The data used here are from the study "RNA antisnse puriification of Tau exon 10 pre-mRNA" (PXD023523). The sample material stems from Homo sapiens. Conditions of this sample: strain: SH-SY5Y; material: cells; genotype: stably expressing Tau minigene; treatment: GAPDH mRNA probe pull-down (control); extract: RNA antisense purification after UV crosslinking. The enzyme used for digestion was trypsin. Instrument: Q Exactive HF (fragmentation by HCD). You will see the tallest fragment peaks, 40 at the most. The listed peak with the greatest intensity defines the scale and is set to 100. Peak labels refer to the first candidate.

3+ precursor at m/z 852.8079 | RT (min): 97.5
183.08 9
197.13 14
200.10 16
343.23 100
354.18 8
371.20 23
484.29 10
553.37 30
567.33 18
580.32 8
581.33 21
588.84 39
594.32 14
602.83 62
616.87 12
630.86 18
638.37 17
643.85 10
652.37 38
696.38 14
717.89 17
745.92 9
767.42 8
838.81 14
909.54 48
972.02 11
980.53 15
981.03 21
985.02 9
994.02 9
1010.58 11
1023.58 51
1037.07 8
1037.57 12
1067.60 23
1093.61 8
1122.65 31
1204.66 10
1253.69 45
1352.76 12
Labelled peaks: 343.23 = y3 +PVK; 553.37 = y5 +PI; 909.54 = y9; 1023.58 = y10 +N; 1122.65 = y11 +V; 1253.69 = y12 +M; 1352.76 = y13 +V; 980.53 = y18²⁺; 1037.07 = y19²⁺ +L; 1093.61 = y20²⁺ +L; 200.10 = b2 +AQ; 371.20 = b3 +K[+43.0058]; 484.29 = b4 +L; 1010.58 = b8; 1067.60 = b9 +G; 1204.66 = b10 +H; 602.83 = b10²⁺; 652.37 = b11²⁺ +V; 717.89 = b12²⁺ +M; 767.42 = b13²⁺ +V; 972.02 = y18-NH3²⁺; 183.08 = b2-NH3; 354.18 = b3-NH3; 594.32 = b10-NH3²⁺; 643.85 = b11-NH3²⁺; 994.02 = b18-NH3²⁺; 197.13 = internal PV; 981.03 = y18²⁺ 13C; 1037.57 = y19²⁺ 13C
Match: AQK[+43.0058]LLHYLGHVMVNGPTTPIPVK (confidence 90%)
Mods: carbamylation on K3; Formula: C117H190N32O30S; Calculated mass: 2555.4046 Da; Intensity explained: 79%; From protein: Pyruvate carboxylase, mitochondrial (PC, P11498); Residues: 497-519; Organism: Homo sapiens; Measured neutral mass: 2555.402 Da; Residues whose order the peaks leave open: A1-Q2, H6-L8, G15-T18, P19-I20, P21-K23